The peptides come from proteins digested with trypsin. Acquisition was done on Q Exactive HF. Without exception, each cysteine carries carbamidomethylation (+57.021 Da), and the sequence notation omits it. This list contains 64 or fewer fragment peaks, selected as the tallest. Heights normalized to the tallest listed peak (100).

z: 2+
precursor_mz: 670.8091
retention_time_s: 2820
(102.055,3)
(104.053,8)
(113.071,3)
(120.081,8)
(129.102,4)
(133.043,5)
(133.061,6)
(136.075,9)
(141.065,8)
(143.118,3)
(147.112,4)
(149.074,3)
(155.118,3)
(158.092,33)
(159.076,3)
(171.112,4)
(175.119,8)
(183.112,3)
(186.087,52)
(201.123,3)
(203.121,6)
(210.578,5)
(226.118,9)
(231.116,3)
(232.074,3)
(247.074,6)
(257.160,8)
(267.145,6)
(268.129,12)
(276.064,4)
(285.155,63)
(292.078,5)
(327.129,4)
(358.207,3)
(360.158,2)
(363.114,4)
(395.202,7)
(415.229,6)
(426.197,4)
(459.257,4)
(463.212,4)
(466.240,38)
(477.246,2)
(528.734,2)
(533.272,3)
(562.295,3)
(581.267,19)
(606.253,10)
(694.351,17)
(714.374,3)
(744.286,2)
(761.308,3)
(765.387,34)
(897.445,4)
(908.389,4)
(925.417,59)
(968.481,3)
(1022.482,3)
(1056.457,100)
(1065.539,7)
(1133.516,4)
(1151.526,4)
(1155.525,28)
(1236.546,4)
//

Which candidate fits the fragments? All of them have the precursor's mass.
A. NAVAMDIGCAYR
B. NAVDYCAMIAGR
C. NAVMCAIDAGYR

Option C: NAVMCAIDAGYR. How many b and y ions does each candidate match? 6 for A, 6 for B and 13 for C.

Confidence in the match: 99%
Ions assigned: 104.053 = Imm-M, 133.043 = Imm-C(cam), 136.075 = Imm-Y, 143.118 = internal-AV-CO, 158.092 = a2, 171.112 = internal-AV, 175.119 = y1, 186.087 = b2, 203.121 = internal-VM-CO, 231.116 = internal-VM, 232.074 = internal-CA, 257.160 = a3, 267.145 = b3-H2O, 268.129 = b3-NH3, 285.155 = b3, 292.078 = internal-MC, 363.114 = internal-MCA, 395.202 = y3, 463.212 = y8++, 466.240 = y4, 528.734 = y9++, 581.267 = y5, 694.351 = y6, 765.387 = y7, 908.389 = y8-NH3, 925.417 = y8, 1056.457 = y9, 1155.525 = y10